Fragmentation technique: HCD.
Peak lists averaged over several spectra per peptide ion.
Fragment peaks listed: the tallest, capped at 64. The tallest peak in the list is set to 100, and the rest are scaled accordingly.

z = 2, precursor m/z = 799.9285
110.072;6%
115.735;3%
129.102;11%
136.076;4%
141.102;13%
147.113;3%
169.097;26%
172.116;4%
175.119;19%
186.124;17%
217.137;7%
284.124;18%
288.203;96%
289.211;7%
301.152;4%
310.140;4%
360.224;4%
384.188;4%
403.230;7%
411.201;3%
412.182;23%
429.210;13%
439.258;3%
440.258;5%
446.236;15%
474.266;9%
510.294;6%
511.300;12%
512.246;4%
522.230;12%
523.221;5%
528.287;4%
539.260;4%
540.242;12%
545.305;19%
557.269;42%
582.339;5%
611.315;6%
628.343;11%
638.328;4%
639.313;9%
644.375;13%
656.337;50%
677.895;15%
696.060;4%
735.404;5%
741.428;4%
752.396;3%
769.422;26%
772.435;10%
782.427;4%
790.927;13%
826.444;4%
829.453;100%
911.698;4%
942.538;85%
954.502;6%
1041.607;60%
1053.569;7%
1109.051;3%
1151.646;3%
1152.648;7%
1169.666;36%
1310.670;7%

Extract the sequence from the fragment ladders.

The precursor m/z of 799.9285 at charge 2+ translates to a neutral mass of 1597.842 Da.

y ladder, read from the C-terminal end, beginning with water plus a proton (19.018):
y1 175.119: +156.101 = R
y2 288.203: +113.084 = L/I
y3 403.230: +115.027 = D
y4 474.266: +71.036 = A
y5 545.305: +71.039 = A
y6 644.375: +99.070 = V
y7 772.435: +128.060 = Q
y8 829.453: +57.018 = G
y9 942.538: +113.085 = L/I
y10 1041.607: +99.069 = V
y11 1169.666: +128.059 = Q
Step from the final y ion to the whole peptide (MH+): 429.18 = a stretch of undetermined residues

Partial sequence: <429.18>QVLGQVAADLR. L stands for leucine or isoleucine, which have the same mass.

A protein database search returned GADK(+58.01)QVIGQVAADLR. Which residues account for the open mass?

GADK(+58.01) accounts for the 429.18 gap (calc. 429.186).
Its calculated mass is 1597.842 Da, and the precursor gives 1597.842.

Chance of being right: 99%
Assigned peaks: y1 +R (175.119), y2 +L (288.203), y3 +D (403.230), y4 +A (474.266), y5 +A (545.305), y6 +V (644.375), y7 +Q (772.435), y8 +G (829.453), y9 +I (942.538), y10 +V (1041.607), y11 +Q (1169.666), b13^2 (656.337), y11-H2O (1151.646), y11-NH3 (1152.648), b4-H2O (412.182), b5-H2O (540.242), b6-H2O (639.313), b7-H2O (752.396), prec-H2O^2 (790.927), y2 M+1 (289.211)